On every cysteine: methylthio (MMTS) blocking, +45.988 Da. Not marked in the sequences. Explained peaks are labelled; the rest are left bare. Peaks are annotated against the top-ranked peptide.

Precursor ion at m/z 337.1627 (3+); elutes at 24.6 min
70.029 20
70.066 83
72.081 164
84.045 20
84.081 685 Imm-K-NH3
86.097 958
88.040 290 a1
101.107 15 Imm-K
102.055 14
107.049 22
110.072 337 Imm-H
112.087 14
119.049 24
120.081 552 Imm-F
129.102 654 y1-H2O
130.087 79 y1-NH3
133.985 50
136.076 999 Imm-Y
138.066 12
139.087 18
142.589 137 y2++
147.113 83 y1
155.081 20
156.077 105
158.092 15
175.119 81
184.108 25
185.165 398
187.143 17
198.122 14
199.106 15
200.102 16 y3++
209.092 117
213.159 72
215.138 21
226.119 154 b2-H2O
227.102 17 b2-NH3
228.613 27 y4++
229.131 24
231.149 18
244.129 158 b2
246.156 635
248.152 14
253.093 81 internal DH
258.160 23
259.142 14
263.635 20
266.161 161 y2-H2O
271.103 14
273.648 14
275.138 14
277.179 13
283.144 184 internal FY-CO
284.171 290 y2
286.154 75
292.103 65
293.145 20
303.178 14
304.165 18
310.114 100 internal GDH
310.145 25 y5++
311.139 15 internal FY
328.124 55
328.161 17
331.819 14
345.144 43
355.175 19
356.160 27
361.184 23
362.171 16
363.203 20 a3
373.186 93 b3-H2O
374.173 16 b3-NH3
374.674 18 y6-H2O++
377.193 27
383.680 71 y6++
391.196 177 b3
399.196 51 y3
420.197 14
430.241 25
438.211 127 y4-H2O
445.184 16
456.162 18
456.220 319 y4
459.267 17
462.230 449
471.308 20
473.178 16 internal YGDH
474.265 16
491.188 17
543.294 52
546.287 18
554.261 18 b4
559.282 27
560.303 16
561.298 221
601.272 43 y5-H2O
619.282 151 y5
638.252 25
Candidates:
#1 DKFYGDHK (very strong, 99%)
Precursor error: -0.2 ppm
Share of listed intensity explained: 58%
Bonds covered: 6 of 7
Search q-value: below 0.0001
Organism: Saccharomyces cerevisiae
Measured neutral mass: 1008.466 Da
Order not fixed by the main ion series: D1-K2

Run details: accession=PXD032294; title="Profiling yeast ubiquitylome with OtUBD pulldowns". Material from Saccharomyces cerevisiae was analysed. Conditions of this sample: material: whole cell lysate, affinity pulldown eluate; medium: YPD; time: mid-exponential phase. Protein cleavage by trypsin. Mass spectrometer used: Q Exactive.